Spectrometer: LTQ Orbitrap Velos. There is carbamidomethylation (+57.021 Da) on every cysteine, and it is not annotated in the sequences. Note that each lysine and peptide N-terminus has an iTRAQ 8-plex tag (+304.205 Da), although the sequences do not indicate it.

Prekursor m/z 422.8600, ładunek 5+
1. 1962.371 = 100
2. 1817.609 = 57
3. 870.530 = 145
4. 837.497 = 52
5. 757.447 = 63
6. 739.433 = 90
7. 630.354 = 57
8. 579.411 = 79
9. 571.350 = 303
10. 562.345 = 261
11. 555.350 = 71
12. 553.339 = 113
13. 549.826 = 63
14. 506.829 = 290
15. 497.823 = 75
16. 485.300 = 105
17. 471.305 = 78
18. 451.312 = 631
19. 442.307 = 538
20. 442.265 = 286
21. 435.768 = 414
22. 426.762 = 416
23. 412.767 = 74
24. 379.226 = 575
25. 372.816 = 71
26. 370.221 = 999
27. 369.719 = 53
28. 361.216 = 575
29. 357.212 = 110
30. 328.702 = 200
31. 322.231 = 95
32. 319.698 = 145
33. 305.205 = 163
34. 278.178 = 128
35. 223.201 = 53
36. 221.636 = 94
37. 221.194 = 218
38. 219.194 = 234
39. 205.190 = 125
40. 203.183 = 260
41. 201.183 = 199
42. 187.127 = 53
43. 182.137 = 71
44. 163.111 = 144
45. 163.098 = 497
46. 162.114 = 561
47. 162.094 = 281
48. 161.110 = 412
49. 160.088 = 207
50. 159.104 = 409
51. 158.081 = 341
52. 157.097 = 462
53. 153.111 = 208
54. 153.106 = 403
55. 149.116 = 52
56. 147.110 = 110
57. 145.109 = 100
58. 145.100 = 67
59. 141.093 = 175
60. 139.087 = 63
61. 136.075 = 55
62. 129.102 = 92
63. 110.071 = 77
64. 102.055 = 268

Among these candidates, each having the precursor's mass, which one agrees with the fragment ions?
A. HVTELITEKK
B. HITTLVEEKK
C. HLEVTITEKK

Answer: B
Counting the matched b and y ions gives 6 for A, 15 for B and 8 for C.

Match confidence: 99%
Fragment matches:
m/z 102.055: imm(E)
m/z 110.071: imm(H)
m/z 221.636: b1++
m/z 278.178: b2++
m/z 305.205: whole tag
m/z 319.698: b3-H2O++
m/z 328.702: b3++
m/z 370.221: b4-H2O++
m/z 379.226: b4++
m/z 426.762: b5-H2O++
m/z 435.768: b5++
m/z 442.265: b1+
m/z 442.307: y2++
m/z 451.312: y1+
m/z 485.300: b6++
m/z 497.823: y3-H2O++
m/z 506.829: y3++
m/z 549.826: b7++
m/z 555.350: b2+
m/z 562.345: y4-H2O++
m/z 571.350: y4++
m/z 739.433: b4-H2O+
m/z 757.447: b4+
m/z 870.530: b5+